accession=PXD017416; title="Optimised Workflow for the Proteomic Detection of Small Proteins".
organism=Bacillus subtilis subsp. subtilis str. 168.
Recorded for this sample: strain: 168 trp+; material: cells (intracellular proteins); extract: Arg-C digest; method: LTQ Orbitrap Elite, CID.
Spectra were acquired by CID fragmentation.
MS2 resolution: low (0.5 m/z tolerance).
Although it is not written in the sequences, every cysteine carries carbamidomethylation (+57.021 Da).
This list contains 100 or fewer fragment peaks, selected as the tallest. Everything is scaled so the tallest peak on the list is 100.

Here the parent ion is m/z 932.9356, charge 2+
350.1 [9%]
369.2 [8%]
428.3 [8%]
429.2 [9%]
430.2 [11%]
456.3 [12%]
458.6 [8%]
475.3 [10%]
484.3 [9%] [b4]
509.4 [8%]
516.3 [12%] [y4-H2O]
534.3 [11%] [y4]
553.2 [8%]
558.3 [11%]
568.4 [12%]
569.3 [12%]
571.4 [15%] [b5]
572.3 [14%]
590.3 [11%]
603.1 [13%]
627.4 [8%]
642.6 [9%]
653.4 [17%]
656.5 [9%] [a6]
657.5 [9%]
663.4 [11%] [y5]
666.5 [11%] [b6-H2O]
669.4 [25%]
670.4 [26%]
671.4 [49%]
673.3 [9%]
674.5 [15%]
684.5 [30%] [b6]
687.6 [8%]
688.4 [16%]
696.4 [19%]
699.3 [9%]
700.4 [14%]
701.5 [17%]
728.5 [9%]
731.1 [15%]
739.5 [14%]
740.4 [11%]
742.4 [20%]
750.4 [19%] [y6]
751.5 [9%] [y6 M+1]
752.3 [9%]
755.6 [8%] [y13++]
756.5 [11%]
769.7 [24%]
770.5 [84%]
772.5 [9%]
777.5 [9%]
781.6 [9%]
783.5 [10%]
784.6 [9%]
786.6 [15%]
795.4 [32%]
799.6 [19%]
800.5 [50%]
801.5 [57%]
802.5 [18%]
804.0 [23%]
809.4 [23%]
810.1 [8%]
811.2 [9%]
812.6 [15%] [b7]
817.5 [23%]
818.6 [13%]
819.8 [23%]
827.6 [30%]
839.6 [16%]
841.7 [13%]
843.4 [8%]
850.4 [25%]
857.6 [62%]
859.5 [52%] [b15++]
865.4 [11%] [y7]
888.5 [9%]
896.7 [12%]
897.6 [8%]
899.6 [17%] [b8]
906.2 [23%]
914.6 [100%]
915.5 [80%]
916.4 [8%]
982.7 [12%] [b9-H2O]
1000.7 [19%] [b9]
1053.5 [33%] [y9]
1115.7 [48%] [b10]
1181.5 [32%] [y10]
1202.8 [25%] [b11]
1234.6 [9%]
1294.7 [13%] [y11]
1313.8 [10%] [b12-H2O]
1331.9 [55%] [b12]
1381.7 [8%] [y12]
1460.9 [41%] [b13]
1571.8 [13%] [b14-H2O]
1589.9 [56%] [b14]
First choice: LLEQSLKSTDSEEEQE (high, 99%)
PTMs: none; Formula: C76H125N19O35; Calculated mass: 1863.8585 Da; Share of listed intensity explained: 31%; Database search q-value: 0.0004; Order taken from the database: L1-E3